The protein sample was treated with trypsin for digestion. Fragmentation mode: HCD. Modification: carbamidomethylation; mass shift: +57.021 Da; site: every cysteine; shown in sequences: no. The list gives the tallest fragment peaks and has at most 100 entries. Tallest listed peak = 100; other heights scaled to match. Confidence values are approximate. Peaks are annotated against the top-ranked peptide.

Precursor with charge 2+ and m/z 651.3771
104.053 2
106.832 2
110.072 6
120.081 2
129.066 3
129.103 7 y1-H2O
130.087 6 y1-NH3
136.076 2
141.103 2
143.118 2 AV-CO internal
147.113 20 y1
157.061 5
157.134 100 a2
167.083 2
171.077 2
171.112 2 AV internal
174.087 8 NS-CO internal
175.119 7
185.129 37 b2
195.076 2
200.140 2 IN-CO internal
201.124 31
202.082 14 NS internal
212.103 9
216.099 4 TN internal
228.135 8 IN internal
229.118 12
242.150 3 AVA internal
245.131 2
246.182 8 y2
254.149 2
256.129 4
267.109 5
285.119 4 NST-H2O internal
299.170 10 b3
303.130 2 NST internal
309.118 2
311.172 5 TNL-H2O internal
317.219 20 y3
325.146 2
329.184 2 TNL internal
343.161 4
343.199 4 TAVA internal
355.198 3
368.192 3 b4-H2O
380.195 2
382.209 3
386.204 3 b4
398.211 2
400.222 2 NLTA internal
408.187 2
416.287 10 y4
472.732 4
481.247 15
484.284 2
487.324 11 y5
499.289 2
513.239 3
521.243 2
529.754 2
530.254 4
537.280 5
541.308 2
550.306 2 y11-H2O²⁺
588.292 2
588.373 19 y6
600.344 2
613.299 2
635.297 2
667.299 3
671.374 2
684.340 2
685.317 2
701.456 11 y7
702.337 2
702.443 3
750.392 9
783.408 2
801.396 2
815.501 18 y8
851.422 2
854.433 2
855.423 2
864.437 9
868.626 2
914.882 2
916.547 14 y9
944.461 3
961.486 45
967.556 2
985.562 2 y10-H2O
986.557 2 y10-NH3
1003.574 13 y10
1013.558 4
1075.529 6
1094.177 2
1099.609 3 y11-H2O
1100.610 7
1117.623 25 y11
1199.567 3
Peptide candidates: {"AINSTNLTAVAVK": 0.99}
Modified residues: none
Elemental formula: C56H100N16O19
Matched intensity: 59%
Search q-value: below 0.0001
Probable co-eluting peptide: DLNPNVNSFQR (2+, m/z 652.32): 175.119 (y1), 229.118 (b2), 343.161 (b3), 537.280 (y4), 750.392 (y6), 864.437 (y7), 961.486 (y8), 1075.529 (y9)